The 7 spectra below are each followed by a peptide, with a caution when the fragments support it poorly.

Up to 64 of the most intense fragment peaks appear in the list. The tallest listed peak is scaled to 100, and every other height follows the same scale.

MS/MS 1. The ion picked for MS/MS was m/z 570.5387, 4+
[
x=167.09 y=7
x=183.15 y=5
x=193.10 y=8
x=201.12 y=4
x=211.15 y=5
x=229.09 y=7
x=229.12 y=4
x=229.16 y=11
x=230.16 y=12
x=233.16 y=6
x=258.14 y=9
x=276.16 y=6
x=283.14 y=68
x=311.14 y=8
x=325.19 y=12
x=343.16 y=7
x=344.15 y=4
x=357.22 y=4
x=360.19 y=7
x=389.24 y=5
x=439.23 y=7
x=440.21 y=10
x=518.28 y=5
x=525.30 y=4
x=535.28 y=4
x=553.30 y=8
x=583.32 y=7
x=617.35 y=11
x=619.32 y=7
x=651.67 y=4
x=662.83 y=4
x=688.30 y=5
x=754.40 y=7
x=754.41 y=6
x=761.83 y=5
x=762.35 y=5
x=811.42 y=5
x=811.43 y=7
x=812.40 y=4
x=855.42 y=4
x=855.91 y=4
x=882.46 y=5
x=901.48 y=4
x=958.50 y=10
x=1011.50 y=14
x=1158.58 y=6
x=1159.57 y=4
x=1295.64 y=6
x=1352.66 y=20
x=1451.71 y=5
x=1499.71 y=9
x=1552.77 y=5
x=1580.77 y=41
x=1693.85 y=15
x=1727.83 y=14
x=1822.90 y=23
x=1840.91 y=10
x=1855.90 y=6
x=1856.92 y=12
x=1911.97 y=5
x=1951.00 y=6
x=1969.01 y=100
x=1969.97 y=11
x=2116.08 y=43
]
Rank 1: YFLSRPE(+57.02)IGEEFHVELEK
Confidence: about even
Lower-ranked matches: YFLSRPEIGEEFH(+57.02)VELEK - less likely; YFLSRPEIGEE(+57.02)FHVELEK - less likely; YFLSRPEIGE(+57.02)EFHVELEK - less likely
The doubt is over which residue is modified.
Measured neutral mass: 2278.126 Da
Peak identities (best match): 201.12 int LS | 229.12 int VE | 258.14 y2-H2O | 276.16 y2 | 283.14 a2 | 311.14 b2 | 357.22 int LSR | 389.24 y3 | 518.28 y4 | 617.35 y5 | 619.32 y15+++ | 754.41 y6 | 901.48 y7 | 1159.57 y9 | 1855.90 y15 | 1951.00 y16-H2O | 1969.01 y16 | 2116.08 y17

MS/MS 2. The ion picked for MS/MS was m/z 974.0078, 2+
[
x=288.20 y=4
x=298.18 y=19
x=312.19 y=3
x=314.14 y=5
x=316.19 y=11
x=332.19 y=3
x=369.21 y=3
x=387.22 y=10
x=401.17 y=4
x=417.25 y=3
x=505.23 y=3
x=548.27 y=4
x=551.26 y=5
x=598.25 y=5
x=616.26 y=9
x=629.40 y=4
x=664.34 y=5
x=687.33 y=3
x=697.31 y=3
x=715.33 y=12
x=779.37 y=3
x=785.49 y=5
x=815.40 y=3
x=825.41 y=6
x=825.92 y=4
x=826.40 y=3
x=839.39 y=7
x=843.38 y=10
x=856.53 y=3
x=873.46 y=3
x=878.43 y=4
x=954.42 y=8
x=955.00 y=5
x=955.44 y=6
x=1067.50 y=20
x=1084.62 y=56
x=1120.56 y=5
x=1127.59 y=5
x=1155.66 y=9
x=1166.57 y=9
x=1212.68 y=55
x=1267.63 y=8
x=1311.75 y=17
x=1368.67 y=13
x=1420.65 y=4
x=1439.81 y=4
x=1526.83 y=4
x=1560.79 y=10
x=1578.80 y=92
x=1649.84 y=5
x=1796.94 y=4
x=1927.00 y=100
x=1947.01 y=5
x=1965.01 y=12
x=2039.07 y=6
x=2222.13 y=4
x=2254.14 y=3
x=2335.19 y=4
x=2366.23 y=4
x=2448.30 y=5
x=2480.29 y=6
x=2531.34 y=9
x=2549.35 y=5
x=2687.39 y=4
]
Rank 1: T(-18.01)TLAPLTTVIDQYSEGQK
Confidence: about even
Lower-ranked matches: TT(-18.01)LAPLTTVIDQYSEGQK - about even
The doubt is over which residue is modified.
Organism: Sordaria macrospora
Measured neutral mass: 1946.001 Da
Peak identities (best match): 298.18 b3 | 312.19 int PLT | 316.19 int LTT | 332.19 y3 | 369.21 b4 | 548.27 y5 | 839.39 y7 | 873.46 y16-NH3++ | 954.42 y8 | 1067.50 y9 | 1166.57 y10 | 1267.63 y11 | 1368.67 y12 | 1560.79 y14-H2O | 1578.80 y14 | 1649.84 y15 | 1947.01 precursor

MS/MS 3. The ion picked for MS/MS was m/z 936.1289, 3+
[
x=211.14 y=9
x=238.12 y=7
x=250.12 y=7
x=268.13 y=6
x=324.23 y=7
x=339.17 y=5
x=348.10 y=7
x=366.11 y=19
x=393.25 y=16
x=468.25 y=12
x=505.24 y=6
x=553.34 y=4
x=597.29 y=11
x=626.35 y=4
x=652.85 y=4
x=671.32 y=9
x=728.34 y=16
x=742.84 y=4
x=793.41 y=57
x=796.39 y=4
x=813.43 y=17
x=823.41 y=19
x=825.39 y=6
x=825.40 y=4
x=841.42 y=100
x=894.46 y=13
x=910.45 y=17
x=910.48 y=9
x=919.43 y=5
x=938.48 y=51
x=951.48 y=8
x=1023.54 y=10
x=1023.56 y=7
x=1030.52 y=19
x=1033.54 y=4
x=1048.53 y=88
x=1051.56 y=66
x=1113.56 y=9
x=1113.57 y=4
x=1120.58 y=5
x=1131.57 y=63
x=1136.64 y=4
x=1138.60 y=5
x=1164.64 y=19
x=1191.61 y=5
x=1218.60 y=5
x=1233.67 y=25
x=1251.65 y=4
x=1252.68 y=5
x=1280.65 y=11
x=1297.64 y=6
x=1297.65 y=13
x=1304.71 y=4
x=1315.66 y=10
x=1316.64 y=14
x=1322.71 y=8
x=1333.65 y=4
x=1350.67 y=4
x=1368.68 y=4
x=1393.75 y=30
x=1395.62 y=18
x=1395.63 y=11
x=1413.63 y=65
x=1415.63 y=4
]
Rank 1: LGHSEFGLPILSAAPST(+79.97)PGTPVESSFK
Confidence: highly likely
Lower-ranked matches: LGHSEFGLPILSAAPS(+79.97)TPGTPVESSFK - less likely
The doubt is over which residue is modified.
Theoretical neutral mass: 2805.3626 Da
Organism: Sordaria macrospora
Measured neutral mass: 2805.365 Da
Peak identities (best match): 211.14 int LP | 324.23 int LPI | 348.10 int PST(+79.97)-H2O | 366.11 int PST(+79.97) | 468.25 y4 | 553.34 int PILSAA | 597.29 y5 | 652.85 b13-H2O++ | 671.32 b6 | 728.34 b7 | 742.84 y14++ | 793.41 y7 | 813.43 a8 | 823.41 b8-H2O | 841.42 b8 | 894.46 y8 | 910.48 a9 | 938.48 b9 | 951.48 y9 | 1023.56 a10 | 1030.52 y10-H2O | 1033.54 b10-H2O | 1048.53 y10 | 1051.56 b10 | 1131.57 y11-H3PO4 | 1164.64 b11 | 1218.60 y12-H3PO4 | 1233.67 b12-H2O | 1315.66 y13-H3PO4 | 1322.71 b13 | 1393.75 b14 | 1395.62 y13-H2O | 1413.63 y13

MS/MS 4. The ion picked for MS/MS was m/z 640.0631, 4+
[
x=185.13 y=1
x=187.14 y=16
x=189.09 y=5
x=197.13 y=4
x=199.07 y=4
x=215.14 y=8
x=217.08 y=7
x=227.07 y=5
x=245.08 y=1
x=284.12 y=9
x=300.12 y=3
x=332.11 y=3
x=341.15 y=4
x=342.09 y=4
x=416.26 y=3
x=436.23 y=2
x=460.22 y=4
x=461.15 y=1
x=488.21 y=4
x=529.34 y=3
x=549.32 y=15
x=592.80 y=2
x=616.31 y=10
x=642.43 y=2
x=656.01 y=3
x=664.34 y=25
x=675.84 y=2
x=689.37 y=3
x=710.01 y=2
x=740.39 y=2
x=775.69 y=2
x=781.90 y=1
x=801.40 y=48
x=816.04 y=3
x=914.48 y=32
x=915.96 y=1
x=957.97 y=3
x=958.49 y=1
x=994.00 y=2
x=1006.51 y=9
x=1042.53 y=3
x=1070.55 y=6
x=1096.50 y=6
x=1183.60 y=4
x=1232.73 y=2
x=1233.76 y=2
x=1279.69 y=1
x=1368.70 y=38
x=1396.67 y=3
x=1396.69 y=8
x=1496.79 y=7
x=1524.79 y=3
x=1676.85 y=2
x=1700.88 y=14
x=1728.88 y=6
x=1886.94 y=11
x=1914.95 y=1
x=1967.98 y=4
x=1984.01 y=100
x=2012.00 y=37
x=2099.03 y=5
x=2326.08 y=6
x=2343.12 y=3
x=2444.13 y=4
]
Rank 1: ITSEDPGEGFKPS(+27.99)NGVLHDLNFR
Confidence: highly likely
Theoretical neutral mass: 2556.2245 Da
Organism: Sordaria macrospora
Measured neutral mass: 2556.223 Da
Peak identities: 187.14 a2 | 189.09 int TS | 197.13 b2-H2O | 199.07 int SE-H2O | 215.14 b2 | 217.08 int SE | 227.07 int ED-H2O | 245.08 int ED | 284.12 int PGE | 332.11 int SED | 341.15 int PGEG | 436.23 y3 | 488.21 int PGEGF | 549.32 y4 | 592.80 y10++ | 616.31 int PGEGFK | 664.34 y5 | 801.40 y6 | 914.48 y7 | 957.97 y17++ | 1006.51 y18++ | 1396.69 y12 | 1524.79 y13 | 1728.88 y15 | 1914.95 y17 | 2012.00 y18 | 2326.08 y21-NH3 | 2343.12 y21 | 2444.13 y22

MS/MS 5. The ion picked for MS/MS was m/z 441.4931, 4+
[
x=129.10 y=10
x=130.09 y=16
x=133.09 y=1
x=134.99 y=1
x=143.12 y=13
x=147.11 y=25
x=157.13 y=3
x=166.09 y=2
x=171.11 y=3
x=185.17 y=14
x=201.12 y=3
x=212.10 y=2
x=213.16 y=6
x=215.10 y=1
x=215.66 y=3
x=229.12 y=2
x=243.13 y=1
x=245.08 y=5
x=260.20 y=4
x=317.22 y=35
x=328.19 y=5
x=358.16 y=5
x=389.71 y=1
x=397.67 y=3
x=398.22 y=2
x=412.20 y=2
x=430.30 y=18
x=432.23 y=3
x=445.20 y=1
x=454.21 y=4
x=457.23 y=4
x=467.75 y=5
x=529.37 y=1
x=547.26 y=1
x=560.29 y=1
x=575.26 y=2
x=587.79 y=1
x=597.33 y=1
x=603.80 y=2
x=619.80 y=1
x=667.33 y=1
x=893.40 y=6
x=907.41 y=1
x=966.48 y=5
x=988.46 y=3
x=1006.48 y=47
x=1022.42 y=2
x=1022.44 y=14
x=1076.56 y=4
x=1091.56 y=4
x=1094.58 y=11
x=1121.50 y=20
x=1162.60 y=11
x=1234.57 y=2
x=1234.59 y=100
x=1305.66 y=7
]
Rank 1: LVDELVALDIDVLGIK with a calcium ion in place of two protons (+37.947 Da); the site is not settled
Confidence: highly likely
Organism: Sordaria macrospora
Measured neutral mass: 1761.943 Da
Peak identities: 129.10 y1-H2O | 130.09 y1-NH3 | 143.12 int VA-CO | 147.11 y1 | 171.11 int VA | 185.17 a2 | 201.12 int LD-CO | 213.16 b2 | 215.10 int VD | 215.66 y4++ | 229.12 int LD | 243.13 int EL | 245.08 int DE | 260.20 y2 | 317.22 y3 | 328.19 b3 | 358.16 int DEL | 398.22 y7++ | 430.30 y4 | 457.23 b4 | 529.37 y5 | 597.33 y11++ | 1076.56 y10-H2O | 1094.58 y10 | 1234.59 b11

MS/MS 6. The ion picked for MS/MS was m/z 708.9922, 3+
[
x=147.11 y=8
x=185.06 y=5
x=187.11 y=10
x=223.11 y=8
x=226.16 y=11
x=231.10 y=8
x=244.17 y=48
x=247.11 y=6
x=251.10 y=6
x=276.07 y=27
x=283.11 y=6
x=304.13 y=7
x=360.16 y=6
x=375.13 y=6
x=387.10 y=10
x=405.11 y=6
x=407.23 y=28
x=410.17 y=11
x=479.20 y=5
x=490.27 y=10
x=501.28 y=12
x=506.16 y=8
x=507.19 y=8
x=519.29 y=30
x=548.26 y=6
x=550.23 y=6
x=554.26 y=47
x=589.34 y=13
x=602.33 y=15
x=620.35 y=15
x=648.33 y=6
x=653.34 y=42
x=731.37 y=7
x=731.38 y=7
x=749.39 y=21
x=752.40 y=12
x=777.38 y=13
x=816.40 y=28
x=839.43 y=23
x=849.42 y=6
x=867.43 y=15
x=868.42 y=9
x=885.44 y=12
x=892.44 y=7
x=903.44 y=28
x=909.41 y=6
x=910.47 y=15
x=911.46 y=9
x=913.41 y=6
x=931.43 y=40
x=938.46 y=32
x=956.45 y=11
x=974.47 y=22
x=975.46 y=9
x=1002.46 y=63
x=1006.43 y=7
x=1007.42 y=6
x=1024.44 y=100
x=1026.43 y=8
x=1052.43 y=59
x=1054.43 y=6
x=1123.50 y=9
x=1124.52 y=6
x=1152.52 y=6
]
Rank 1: KFGSVTEC(+57.02)DVAS(+27.99)YVM(+15.99)YPK
Confidence: highly likely
Theoretical neutral mass: 2123.9544 Da
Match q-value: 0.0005
Organism: Sordaria macrospora
Measured neutral mass: 2123.955 Da
Peak identities: 147.11 y1 | 187.11 int SV | 226.16 y2-H2O | 231.10 int TE | 244.17 y2 | 247.11 int VM(+15.99) | 276.07 int C(+57.02)D | 375.13 int C(+57.02)DV | 387.10 int EC(+57.02)D-H2O | 405.11 int EC(+57.02)D | 407.23 y3 | 410.17 int YVM(+15.99) | 490.27 y4-CH4SO | 501.28 b5-H2O | 506.16 int TEC(+57.02)D | 519.29 b5 | 554.26 y4 | 589.34 y5-CH4SO | 602.33 b6-H2O | 620.35 b6 | 653.34 y5 | 731.37 b7-H2O | 749.39 b7 | 752.40 y6-CH4SO | 816.40 y6 | 867.43 y7-CH4SO | 909.41 b8 | 913.41 y7-H2O | 931.43 y7 | 938.46 y8-CH4SO | 1002.46 y8 | 1006.43 b9-H2O | 1007.42 b9-NH3 | 1024.44 b9

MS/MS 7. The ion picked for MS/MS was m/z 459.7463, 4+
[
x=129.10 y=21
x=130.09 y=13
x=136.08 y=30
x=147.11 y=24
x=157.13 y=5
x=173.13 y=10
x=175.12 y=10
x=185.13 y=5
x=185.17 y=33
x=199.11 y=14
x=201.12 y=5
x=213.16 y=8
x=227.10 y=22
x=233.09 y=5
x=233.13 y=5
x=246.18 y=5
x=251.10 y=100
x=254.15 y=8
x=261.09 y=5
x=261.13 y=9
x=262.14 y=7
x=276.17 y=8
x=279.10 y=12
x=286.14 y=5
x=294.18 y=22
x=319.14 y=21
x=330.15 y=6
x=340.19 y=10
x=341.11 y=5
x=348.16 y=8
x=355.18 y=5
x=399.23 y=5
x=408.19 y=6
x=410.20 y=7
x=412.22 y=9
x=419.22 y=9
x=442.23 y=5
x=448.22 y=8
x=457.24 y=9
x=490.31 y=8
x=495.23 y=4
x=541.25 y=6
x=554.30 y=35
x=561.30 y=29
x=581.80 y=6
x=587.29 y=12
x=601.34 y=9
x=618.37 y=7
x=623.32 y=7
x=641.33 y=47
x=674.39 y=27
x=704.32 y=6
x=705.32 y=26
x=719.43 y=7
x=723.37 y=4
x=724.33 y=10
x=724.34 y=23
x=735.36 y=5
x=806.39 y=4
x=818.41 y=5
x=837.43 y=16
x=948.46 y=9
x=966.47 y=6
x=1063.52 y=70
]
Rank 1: FKGDIIVPELHD(-18.01)ASGQK
Confidence: more likely than not
Lower-ranked matches: FKGDIIVPELHDAS(-18.01)GQK - less likely
The doubt is over which residue is modified.
Organism: Sordaria macrospora
Measured neutral mass: 1834.956 Da
Peak identities (best match): 129.10 y1-H2O | 130.09 y1-NH3 | 147.11 y1 | 276.17 b2 | 286.14 int GDI | 340.19 int PEL | 355.18 y10+++ | 399.23 int GDII | 419.22 y8++ | 448.22 b4 | 561.30 b5 | 581.80 y11++ | 587.29 y6 | 674.39 b6 | 724.33 y7 | 837.43 y8 | 948.46 y9-H2O | 966.47 y9 | 1063.52 y10

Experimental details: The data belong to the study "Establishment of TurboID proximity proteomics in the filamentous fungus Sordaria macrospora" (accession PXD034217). The sample was taken from Sordaria macrospora. The peptides come from proteins digested with trypsin. Mass spectrometer used: Q Exactive HF. Fragment peaks have been charge-reduced to 1+ wherever their charge could be determined.